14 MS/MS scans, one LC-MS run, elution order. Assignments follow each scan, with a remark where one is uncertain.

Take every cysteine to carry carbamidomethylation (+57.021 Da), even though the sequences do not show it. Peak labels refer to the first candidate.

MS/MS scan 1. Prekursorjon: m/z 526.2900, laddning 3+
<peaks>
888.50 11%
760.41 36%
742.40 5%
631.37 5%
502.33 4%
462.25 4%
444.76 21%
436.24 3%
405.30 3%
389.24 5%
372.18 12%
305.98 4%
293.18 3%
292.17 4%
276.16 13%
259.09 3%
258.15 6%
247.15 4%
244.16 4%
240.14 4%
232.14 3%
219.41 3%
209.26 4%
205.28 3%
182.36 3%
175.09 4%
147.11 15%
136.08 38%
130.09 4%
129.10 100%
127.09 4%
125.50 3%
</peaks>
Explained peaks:
129.10	b2^2
130.09	y1-17
147.11	y1
258.15	y2-18
259.09	int. EE
276.16	y2
372.18	int. EEI
389.24	y3
502.33	y4
631.37	y5
742.40	y6-18
760.41	y6
Putative peptide: KKPKMSDEEILEK via the M+2 peak
Match confidence: near certain, 99%
Bond coverage: 7 of 12 | Observed mass: 1575.848 Da (M+2 peak)

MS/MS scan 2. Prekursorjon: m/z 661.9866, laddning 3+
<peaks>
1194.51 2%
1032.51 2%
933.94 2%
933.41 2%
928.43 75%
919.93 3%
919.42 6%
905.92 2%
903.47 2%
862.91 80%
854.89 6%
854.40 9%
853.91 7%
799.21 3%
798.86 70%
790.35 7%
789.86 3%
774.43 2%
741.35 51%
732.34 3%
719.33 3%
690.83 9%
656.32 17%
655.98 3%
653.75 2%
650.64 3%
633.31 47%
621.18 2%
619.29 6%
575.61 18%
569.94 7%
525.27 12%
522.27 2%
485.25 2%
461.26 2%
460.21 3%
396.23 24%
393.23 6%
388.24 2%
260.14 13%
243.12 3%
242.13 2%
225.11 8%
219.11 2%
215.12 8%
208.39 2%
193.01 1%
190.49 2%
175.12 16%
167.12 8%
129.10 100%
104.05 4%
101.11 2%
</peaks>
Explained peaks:
101.11	a1
104.05	imm M
129.10	y1-18
242.13	b2-18
243.12	b2-17
260.14	b2
575.61	y14^3
619.29	y15^3
633.31	b5
655.98	precursor-18^3
656.32	precursor-17^3
853.91	y14-18^2
854.40	y14-17^2
862.91	y14^2
919.42	b15^2
928.43	y15^2
Putative peptide: KMMEIM(ox)TREVQTN(deam)DLK
Match confidence: toss-up, 40%
Competing matches: KMMEIM(ox)TREVQ(deam)TNDLK - long shot, 20%
Same sequence; the site is what is uncertain.
Observed mass: 1982.938 Da

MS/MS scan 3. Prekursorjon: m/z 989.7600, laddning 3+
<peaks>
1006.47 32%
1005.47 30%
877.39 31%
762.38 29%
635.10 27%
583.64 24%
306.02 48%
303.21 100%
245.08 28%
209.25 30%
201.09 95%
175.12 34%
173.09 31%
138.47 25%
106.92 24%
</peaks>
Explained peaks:
173.09	a2
175.12	y1
201.09	b2
245.08	int. ED
303.21	y2
762.38	y6
877.39	y7
1005.47	y8
1006.47	y8 13C
Putative peptide: AEDEEETTFRM(ox)ESNLYQDQSEDKR via the M+1 peak
Match confidence: very likely, 85%
Bond coverage: 6 of 23 | Observed mass: 2966.258 Da (M+1 peak)

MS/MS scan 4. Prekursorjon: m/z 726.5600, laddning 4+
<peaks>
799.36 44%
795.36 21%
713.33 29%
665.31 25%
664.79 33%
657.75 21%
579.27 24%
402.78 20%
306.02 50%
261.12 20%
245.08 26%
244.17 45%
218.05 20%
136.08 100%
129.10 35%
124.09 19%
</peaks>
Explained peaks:
129.10	y1-18
136.08	imm Y
244.17	y2
245.08	int. ED
261.12	int. PY
579.27	y5
664.79	b10^2
713.33	b11^2
799.36	y7
Putative peptide: KYNMRVEDYEPYPDDGMGYGDYPK via the M+1 peak
Match confidence: toss-up, 45%
Competing matches: KYN(deam)MRVEDYEPYPDDGMGYGDYPK - long shot, 10%
Either deamidation, or the instrument picked a heavier isotope.
Observed mass: 2902.211 Da (M+1 peak)

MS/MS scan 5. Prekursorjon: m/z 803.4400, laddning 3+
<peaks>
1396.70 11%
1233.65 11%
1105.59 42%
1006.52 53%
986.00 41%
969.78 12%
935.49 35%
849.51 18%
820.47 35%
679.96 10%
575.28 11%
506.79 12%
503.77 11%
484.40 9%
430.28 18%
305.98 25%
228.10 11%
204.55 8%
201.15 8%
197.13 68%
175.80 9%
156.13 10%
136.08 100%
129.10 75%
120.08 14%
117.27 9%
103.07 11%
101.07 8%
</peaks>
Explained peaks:
101.07	imm Q
120.08	imm F
136.08	imm Y
197.13	b2
430.28	y4
503.77	y9^2
506.79	b9^2
575.28	int. PSINY
820.47	y7
849.51	b8
935.49	y8
986.00	y17^2
1006.52	y9
1105.59	y10
1233.65	y11
1396.70	y12
Putative peptide: (+26)-LGIKPSINYYQVADFKDALAR
Match confidence: very likely, 85%
Bond coverage: 10 of 20 | Observed mass: 2407.298 Da

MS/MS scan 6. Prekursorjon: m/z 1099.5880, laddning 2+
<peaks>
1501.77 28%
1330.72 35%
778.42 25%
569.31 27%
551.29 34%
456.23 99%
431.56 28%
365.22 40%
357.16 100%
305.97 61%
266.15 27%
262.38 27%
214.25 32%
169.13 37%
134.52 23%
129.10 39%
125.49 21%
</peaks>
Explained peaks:
129.10	y1-18
169.13	a2
357.16	b3
456.23	b4
551.29	y4
569.31	b5
778.42	y6
1501.77	y14
Putative peptide: (+26)-AVCVLKGDGPVQGIINFEQK
Match confidence: toss-up, 40%
Observed mass: 2197.161 Da

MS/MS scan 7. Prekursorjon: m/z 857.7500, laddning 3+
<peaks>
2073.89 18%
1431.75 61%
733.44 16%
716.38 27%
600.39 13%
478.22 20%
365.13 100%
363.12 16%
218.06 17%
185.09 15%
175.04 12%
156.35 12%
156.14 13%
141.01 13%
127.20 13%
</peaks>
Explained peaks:
185.09	int. PS
218.06	b2
363.12	int. CMA
365.13	b3
478.22	b4
716.38	y13^2
1431.75	y13
Putative peptide: CGFLLWCMAPSPSNGAELLYKR via the M+1 peak
Match confidence: toss-up, 60%
Observed mass: 2570.228 Da (M+1 peak)

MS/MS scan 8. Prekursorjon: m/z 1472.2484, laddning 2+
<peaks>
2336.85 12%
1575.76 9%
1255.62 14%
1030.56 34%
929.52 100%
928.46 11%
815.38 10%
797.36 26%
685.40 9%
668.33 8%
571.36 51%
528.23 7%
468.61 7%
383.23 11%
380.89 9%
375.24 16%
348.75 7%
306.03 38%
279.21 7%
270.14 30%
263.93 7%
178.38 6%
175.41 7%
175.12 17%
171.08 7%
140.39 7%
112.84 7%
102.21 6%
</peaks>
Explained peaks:
171.08	b2
175.12	y1
270.14	b3
375.24	y3
383.23	b4
571.36	y5
668.33	b7-18
685.40	y6
797.36	b8-18
815.38	b8
928.46	b9
929.52	y8
1030.56	y9
1255.62	b12
Putative peptide: (+26)-SGVISDTELQQALSNGTWTPFNPVTVR
Match confidence: very likely, 85%
Bond coverage: 12 of 26 | Observed mass: 2942.482 Da

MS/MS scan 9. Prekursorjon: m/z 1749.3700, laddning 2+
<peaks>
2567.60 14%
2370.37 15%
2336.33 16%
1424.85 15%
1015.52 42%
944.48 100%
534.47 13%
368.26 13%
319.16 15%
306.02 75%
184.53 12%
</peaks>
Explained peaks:
319.16	y3
944.48	y8
1015.52	y9
Putative peptide: FTGAGILAMANAGPDTNGSQFFVTLAPTQWLDGK via the M+1 peak
Match confidence: toss-up, 45%
Competing matches: FTGAGILAMANAGPDTN(deam)GSQFFVTLAPTQWLDGK - long shot, 10%
Either deamidation, or the instrument picked a heavier isotope.
Observed mass: 3496.725 Da (M+1 peak)

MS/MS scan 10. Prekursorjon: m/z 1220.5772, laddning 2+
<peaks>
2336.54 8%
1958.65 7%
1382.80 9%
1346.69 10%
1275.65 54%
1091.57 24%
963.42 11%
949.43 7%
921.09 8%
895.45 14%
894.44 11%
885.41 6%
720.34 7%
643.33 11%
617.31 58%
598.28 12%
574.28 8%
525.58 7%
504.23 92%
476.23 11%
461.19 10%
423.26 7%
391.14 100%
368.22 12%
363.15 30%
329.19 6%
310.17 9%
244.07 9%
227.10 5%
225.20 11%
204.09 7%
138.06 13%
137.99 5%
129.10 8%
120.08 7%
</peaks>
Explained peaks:
120.08	imm F
129.10	y1-18
244.07	b2
310.17	y2
363.15	a3
391.14	b3
423.26	y3
476.23	a4
504.23	b4
617.31	b5
963.42	b7
1091.57	y10
1275.65	y12
1346.69	y13
Putative peptide: (+26)-CGFLLWCMAPSPSNGAELLYK
Match confidence: very likely, 90%
Bond coverage: 10 of 20 | Observed mass: 2439.140 Da

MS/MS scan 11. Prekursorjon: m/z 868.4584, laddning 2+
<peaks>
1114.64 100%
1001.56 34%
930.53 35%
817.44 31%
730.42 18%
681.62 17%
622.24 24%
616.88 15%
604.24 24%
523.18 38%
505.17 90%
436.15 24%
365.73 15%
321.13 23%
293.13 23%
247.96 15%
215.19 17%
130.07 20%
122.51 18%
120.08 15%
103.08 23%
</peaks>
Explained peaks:
130.07	a1
293.13	a2
321.13	b2
436.15	b3
505.17	b4-18
523.18	b4
604.24	b5-18
622.24	b5
730.42	y7
817.44	y8
930.53	y9
1001.56	y10
1114.64	y11
Putative peptide: (+26)-MYDSVLALSAALQATR
Match confidence: very likely, 90%
Bond coverage: 8 of 15 | Observed mass: 1734.902 Da

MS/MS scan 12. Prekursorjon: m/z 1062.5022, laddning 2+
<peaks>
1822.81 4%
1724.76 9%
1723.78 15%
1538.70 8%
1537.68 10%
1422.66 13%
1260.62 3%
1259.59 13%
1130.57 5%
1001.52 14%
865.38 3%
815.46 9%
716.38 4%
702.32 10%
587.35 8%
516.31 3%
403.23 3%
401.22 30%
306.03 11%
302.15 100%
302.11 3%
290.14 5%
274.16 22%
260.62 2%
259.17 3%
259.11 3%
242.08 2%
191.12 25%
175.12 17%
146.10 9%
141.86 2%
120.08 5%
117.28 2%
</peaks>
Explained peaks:
120.08	imm F
146.10	a1
175.12	y1
274.16	a2
290.14	y2
302.11	int. WD
302.15	b2
401.22	b3
403.23	y3
516.31	y4
587.35	y5
702.32	b5
716.38	y6
815.46	y7
865.38	b6
1001.52	y9
1130.57	y10
1259.59	y11
1422.66	y12
1537.68	b12
1723.78	y14
Putative peptide: (+26)-FQVWDYEEGEVEALLDR
Match confidence: very likely, 85%
Bond coverage: 13 of 16 | Observed mass: 2122.990 Da

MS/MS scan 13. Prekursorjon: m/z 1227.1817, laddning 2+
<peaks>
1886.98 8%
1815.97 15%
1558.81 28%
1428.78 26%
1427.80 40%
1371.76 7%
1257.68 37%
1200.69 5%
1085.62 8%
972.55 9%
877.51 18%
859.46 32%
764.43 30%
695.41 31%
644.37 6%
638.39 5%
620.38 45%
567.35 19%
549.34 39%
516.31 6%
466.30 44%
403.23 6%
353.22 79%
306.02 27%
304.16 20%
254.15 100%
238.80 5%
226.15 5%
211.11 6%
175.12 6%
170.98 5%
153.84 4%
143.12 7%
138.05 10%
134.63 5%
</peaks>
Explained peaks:
175.12	y1
226.15	a2
254.15	b2
304.16	y2
353.22	b3
403.23	y3
466.30	b4
516.31	y4
549.34	b5-18
567.35	b5
620.38	b6-18
638.39	b6
644.37	y5
695.41	b7
764.43	b8-18
859.46	y7
877.51	b9-18
972.55	y8
1085.62	y9
1257.68	y11
1427.80	y13
1558.81	y14
1815.97	y17
1886.98	y18
Putative peptide: (+26)-VQVLTAGSLMGLGDIISQQLVER
Match confidence: very likely, 90%
Bond coverage: 17 of 22 | Observed mass: 2452.349 Da

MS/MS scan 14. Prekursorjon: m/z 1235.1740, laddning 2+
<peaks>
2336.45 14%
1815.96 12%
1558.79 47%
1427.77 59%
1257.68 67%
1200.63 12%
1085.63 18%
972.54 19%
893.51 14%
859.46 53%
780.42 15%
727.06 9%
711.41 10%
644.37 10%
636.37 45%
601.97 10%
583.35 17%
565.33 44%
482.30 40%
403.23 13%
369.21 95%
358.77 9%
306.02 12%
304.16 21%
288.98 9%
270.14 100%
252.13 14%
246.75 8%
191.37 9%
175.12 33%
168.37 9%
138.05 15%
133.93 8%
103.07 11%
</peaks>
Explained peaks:
175.12	y1
252.13	b2-18
270.14	b2
304.16	y2
369.21	b3
403.23	y3
482.30	b4
565.33	b5-18
583.35	b5
636.37	b6-18
644.37	y5
711.41	b7
780.42	b8-18
859.46	y7
893.51	b9-18
972.54	y8
1085.63	y9
1257.68	y11
1427.77	y13
1815.96	y17
Putative peptide: (ac)-VQVLTAGSLMGLGDIISQQLVER
Match confidence: very likely, 90%
Bond coverage: 15 of 22 | Observed mass: 2468.333 Da

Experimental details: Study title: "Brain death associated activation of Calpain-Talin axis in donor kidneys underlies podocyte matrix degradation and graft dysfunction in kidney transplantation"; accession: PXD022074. The biological source of the sample is Homo sapiens. Conditions of this sample: run type: fraction series; material: kidney cortex biopsy, pooled; fraction: gel slice 21. Digestion of the proteins employed trypsin. Recorded on Q Exactive HF.